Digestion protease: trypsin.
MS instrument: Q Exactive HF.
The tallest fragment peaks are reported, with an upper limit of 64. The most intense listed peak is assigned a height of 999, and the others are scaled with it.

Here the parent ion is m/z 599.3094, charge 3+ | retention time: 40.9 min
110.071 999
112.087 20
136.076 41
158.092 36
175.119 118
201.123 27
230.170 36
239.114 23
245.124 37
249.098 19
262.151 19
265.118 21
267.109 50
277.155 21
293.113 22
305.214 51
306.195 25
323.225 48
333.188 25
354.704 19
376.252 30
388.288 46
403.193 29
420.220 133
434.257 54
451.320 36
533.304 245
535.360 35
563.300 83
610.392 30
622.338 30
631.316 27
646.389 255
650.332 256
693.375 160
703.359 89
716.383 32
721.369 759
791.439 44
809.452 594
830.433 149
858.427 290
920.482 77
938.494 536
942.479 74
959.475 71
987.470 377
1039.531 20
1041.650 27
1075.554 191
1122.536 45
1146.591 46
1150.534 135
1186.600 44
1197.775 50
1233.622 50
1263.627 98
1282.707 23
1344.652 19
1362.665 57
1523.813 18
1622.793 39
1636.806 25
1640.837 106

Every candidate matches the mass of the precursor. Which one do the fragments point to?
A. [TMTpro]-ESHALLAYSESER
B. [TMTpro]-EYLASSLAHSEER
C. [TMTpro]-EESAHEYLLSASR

C
Matched b and y ions stand at 4 for A, 3 for B and 20 for C.

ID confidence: firm, 99%
Peak assignments: y1+ 175.119; y2+ 262.151; y3+ 333.188; y4+ 420.220; y5+ 533.304; y6+ 646.389; y7+ 809.452; y8+ 938.494; y9+ 1075.554; y10+ 1146.591; y11+ 1233.622; y12+ 1362.665; b1+ 434.257; b2+ 563.300; b3+ 650.332; b4+ 721.369; b5+ 858.427; b6+ 987.470; b7+ 1150.534; b8+ 1263.627; y1-NH3+ 158.092; y2-NH3+ 245.124; y4-NH3+ 403.193; y7-H2O+ 791.439; y8-H2O+ 920.482; y12-H2O+ 1344.652; b4-H2O+ 703.359; a3+ 622.338; a4+ 693.375; a5+ 830.433; a6+ 959.475; a7+ 1122.536; LS internal 201.123; HE-CO internal 239.114; HE-H2O internal 249.098; EY-CO internal 265.118; HE internal 267.109; YL internal 277.155; EY internal 293.113; immonium H 110.071; immonium R-NH3 112.087; immonium Y 136.076; whole tag 305.214